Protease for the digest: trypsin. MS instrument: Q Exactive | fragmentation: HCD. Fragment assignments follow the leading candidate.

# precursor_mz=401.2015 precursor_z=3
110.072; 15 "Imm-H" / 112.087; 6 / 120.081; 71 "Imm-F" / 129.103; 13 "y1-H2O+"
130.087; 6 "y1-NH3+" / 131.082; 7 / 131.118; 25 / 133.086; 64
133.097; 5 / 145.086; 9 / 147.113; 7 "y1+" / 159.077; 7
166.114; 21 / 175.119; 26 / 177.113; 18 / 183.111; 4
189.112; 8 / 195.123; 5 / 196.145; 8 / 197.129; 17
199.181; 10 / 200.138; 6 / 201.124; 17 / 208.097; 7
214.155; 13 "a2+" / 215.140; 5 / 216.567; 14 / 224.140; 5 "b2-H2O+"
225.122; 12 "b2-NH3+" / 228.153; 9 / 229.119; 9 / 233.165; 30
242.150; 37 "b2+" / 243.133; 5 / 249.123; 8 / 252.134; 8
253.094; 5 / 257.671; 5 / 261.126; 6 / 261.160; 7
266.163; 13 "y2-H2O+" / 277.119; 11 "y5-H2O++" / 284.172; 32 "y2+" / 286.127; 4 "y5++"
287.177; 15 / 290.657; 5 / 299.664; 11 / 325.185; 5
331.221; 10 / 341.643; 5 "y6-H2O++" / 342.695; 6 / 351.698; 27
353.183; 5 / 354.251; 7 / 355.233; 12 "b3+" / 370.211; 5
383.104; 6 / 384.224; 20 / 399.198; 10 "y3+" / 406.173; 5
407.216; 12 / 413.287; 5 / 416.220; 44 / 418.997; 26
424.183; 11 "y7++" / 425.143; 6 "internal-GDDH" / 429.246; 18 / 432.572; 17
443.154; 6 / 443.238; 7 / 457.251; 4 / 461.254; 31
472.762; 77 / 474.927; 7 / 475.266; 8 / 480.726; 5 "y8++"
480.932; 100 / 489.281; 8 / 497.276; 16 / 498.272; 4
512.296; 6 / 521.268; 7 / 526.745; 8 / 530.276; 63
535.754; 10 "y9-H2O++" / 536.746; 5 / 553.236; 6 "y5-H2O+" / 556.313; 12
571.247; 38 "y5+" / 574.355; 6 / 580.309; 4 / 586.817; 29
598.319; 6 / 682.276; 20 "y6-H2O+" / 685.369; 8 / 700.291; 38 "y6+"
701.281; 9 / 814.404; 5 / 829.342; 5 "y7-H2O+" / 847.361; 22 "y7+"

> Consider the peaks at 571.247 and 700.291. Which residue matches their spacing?
The spacing comes out at 129.044. That corresponds to glutamate (E), residue mass 129.043.

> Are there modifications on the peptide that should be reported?
Negative.

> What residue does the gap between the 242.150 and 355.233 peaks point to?
The two peaks differ by 113.083; this matches leucine or isoleucine (L/I), residue mass 113.084.

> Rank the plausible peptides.
LQLFEGDDHK, 0.99